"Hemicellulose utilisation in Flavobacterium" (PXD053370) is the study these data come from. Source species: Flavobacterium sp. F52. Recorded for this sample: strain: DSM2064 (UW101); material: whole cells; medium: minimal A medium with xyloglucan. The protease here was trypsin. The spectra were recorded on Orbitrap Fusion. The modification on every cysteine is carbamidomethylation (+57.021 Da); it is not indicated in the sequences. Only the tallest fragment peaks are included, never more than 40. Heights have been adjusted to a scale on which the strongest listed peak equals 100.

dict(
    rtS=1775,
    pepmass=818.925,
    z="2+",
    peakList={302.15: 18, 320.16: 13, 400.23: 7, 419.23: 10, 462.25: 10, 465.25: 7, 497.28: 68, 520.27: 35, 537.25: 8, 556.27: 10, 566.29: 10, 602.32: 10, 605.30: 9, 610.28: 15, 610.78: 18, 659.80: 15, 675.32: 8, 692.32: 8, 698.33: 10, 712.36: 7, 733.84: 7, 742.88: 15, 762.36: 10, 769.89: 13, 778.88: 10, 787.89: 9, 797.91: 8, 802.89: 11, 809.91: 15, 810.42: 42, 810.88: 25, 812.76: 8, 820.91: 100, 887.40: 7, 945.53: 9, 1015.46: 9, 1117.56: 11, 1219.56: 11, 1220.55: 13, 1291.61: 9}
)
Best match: KLYDGDQELIDLSK
Certainty: 90%
Modifications: none; Formula: C72H117N17O26; Monoisotopic mass: 1635.8356 Da; Intensity explained: 23%; Bond coverage: 4 of 13; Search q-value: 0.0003; Residues whose order the peaks leave open: K1-L2, Y3-D4, G5-D6, Q7-I10, D11-K14
Fragment assignments:
| m/z | ion |
|---|---|
| 462.25 | y4 |
| 945.53 | y8 |
| 1117.56 | y10 |
| 698.33 | y12^2+ |
| 520.27 | b4 |
| 692.32 | b6 |
| 400.23 | y7-H2O^2+ |
| 809.91 | p-H2O^2+ |
| 810.42 | p-NH3^2+ |
Likely co-fragmented peptide: ATFVFGQM[Oxidation]NEPPGAR (2+), giving b4 419.23, y5 497.28, b5 566.29, y8 887.40, y9 1015.46